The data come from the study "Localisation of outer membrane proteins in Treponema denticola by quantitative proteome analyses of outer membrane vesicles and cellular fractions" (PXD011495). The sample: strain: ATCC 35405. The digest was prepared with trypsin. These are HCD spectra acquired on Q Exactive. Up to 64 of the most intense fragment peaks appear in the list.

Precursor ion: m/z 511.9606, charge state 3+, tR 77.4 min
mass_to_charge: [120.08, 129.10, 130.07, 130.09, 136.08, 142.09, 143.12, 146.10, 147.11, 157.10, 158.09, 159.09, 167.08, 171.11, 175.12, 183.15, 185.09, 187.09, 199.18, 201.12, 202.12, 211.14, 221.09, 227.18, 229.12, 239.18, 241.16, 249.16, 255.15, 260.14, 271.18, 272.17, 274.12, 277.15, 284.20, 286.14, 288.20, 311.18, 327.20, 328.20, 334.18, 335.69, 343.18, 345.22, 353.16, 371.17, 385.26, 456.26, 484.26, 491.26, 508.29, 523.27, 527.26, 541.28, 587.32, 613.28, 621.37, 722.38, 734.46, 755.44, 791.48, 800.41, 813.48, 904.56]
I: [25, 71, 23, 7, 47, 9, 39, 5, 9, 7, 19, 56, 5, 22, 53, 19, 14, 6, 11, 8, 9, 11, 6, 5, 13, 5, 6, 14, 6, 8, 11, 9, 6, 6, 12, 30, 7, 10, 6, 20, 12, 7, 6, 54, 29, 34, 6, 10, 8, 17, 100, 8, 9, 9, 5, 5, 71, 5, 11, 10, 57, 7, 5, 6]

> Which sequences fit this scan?
MKPSWIGILYGIR
Confidence: 0.98
Alternative assignments: none close

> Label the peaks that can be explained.
- 175.12: y1
- 288.20: y2
- 345.22: y3
- 508.29: y4
- 621.37: y5
- 734.46: y6
- 791.48: y7
- 904.56: y8
- 260.14: b2
- 800.41: b7
- 158.09: y1-NH3
- 271.18: y2-NH3
- 328.20: y3-NH3
- 491.26: y4-NH3
- 613.28: b5-NH3
- 143.12: internal IG-CO
- 157.10: internal PS-CO
- 167.08: internal PS-H2O
- 171.11: internal IG
- 185.09: internal PS
- 199.18: internal IL-CO
- 221.09: internal YG
- 227.18: internal IL
- 249.16: internal LY-CO
- 274.12: internal SW
- 277.15: internal LY
- 284.20: internal IGI
- 334.18: internal LYG
- 353.16: internal PSW-H2O
- 371.17: internal PSW
- 484.26: internal PSWI
- 541.28: internal PSWIG
- 136.08: imm. Y
- 159.09: imm. W